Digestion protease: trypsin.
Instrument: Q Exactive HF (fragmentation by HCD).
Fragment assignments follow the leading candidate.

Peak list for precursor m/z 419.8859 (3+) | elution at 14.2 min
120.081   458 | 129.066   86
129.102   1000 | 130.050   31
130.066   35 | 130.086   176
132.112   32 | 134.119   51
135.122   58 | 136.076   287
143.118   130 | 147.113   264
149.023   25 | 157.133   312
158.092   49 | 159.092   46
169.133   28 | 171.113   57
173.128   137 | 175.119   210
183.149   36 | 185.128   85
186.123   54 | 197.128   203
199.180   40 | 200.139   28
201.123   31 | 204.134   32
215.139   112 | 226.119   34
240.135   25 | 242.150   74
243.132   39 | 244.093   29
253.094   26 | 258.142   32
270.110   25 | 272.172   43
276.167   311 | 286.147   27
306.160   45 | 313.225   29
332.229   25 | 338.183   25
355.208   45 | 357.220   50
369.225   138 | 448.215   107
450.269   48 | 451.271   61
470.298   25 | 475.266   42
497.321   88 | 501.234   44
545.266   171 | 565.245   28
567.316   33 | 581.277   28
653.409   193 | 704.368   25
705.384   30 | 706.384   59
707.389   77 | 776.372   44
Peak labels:
y2	276.17
y1	175.12
y5	545.27
y4	448.22
y1-NH3	158.09
b5-NH3	567.32
Potential peptides:
#1 KVQIDEPGDTR | 90%
Elemental formula: C52H88N16O20
Calculated mass: 1256.6361 Da
Precursor error: -0.2 ppm
Cleavages seen: 4 of 10
Likely also present: AIGVKPPR [z=2] - b2 185.13, b3 242.15, y2 272.17, y3 369.23, y4 497.32, y6 653.41